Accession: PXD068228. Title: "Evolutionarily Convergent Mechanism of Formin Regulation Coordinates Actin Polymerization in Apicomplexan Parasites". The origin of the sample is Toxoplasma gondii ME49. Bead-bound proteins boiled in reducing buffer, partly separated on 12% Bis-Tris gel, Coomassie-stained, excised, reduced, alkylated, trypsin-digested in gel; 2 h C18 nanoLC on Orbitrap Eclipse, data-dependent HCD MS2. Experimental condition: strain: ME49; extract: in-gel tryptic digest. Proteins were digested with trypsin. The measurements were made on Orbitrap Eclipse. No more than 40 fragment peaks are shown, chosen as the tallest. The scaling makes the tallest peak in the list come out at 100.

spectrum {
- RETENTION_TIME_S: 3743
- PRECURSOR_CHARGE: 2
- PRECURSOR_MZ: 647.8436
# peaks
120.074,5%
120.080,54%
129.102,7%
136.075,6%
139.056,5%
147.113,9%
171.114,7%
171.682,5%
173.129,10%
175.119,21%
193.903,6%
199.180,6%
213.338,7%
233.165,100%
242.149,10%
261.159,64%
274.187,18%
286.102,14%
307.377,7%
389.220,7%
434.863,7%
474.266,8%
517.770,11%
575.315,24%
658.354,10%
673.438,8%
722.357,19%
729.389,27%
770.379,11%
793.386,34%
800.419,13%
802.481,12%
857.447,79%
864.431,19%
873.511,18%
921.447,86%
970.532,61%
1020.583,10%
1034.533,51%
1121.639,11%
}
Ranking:
  FLLGAAM(+15.99)TAEVR | confident
Formula: C57H95N15O17S
Monoisotopic mass: 1293.6751 Da
Matched intensity: 79%
Cleavages seen: 9 of 11
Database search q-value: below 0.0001
Protein match: SAG-related sequence SRS44 (SRS44, S8EZL1)
Position in protein: 302-313
Precursor neutral mass: 1293.673 Da
Order not fixed by the main ion series: F1-L2, A9-E10
Matched peaks: a2 233.165, y9 921.447, y9-CH4SO 857.447, b2 261.159, y10-CH4SO 970.532, F immonium 120.080, y10 1034.533, y7 793.386, y7-CH4SO 729.389, y5 575.315, y1 175.119, y6 722.357, y8 864.431, y2 274.187, y10++ 517.770, internal LGA 242.149, y6-CH4SO 658.354, y4 474.266, internal LG 171.114
Probable second peptide in the scan: DSTVAEGC(+57.02)TFAESAVIKR, 3+, precursor 647.65. Ions: y6 673.438, y7 802.481, y8 873.511, y9 1020.583, y10 1121.639